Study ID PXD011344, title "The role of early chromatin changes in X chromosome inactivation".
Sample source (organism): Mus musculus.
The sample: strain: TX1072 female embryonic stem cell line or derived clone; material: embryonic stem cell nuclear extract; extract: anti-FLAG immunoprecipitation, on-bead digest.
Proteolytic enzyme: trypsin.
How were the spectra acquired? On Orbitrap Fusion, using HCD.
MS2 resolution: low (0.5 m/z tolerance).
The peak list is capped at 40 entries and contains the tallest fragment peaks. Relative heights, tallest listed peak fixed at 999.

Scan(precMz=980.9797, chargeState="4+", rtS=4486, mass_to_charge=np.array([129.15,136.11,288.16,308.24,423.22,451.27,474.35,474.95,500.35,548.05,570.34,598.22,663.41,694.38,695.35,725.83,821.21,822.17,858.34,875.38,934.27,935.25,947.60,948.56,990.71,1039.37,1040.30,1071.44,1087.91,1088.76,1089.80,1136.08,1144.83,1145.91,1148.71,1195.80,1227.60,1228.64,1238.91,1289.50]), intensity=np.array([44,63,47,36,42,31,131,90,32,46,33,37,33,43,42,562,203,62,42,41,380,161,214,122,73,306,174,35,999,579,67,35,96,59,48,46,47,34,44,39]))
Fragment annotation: {"947.60": "y9", "474.35": "y9++", "821.21": "y15++", "934.27": "y17++ +PE", "990.71": "y18++ +L", "1039.37": "y19++ +P", "1087.91": "y20++ +P", "725.83": "y20+++", "1144.83": "y21++ +N", "1238.91": "y23++ +ST", "1289.50": "y24++ +T", "288.16": "b3 +GDD", "451.27": "b4 +Y", "598.22": "b5 +F", "875.38": "b7 +NY", "694.38": "b6-H2O", "858.34": "b7-NH3", "1071.44": "b9-NH3", "423.22": "a4", "570.34": "a5", "136.11": "imm Y", "948.56": "y9 13C"}
Possible sequences:
1. GDDYFNYNVQQTSTNPPLPEPGYFTKPPLVAHASR: highly likely, 90%
Modified residues: none; Calculated mass: 3919.8806 Da; Share of listed intensity explained: 69%; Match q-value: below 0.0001; Observed mass: 3919.890 Da; Residues whose order the peaks leave open: G1-D3, N6-Y7, N8-Q11, S13-T14, P19-E20, P21-K26, P27-R35